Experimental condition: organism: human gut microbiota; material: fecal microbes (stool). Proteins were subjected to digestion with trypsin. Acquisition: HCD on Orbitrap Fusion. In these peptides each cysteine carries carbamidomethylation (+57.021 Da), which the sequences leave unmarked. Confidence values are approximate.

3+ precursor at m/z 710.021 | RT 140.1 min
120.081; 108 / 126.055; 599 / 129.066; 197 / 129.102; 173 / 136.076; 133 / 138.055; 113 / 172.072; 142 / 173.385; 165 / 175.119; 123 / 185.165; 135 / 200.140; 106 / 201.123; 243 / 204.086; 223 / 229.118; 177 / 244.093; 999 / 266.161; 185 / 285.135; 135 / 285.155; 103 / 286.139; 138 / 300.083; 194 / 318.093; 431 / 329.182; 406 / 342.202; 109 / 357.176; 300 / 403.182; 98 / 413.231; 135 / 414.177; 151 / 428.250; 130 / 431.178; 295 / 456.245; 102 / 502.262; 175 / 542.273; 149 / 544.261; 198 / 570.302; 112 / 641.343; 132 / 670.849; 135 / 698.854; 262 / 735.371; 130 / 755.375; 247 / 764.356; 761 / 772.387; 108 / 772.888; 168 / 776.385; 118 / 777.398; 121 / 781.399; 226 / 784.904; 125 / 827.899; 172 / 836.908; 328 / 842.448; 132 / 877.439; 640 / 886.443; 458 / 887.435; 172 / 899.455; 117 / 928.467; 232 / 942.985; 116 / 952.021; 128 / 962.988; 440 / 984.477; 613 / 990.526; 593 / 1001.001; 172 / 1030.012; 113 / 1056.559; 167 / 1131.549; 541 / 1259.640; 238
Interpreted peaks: 244.093 -> b3, 877.439 -> y12-18^2, 984.477 -> y6, 1131.549 -> y7, 886.443 -> y12^2, 329.182 -> a4, 836.908 -> y11^2, 357.176 -> b4, 698.854 -> y9^2, 1259.640 -> y8, 129.066 -> b2, 827.899 -> y11-18^2, 772.888 -> y10^2 isotope, 414.177 -> internal-EFH, 542.273 -> internal-EFHK, 286.139 -> internal-GDL, 413.231 -> internal-FHK, 428.250 -> a5, 175.119 -> y1, 942.985 -> y13^2, 570.302 -> y4, 342.202 -> internal-LVE, 120.081 -> F immonium, 772.387 -> y10^2, 456.245 -> b5
Candidate: AGDLVEFHKFPN[+203.0794]FTFR
Confidence: highly likely, 90%
Modified residues: an N-acetylhexosamine on N12 | Molecular formula: C100H142N24O28 | Share of listed intensity explained: 45% | Backbone bonds with an ion: 11 of 15 | Residues whose order the peaks leave open: A1-G2, P11-N12, F13-F15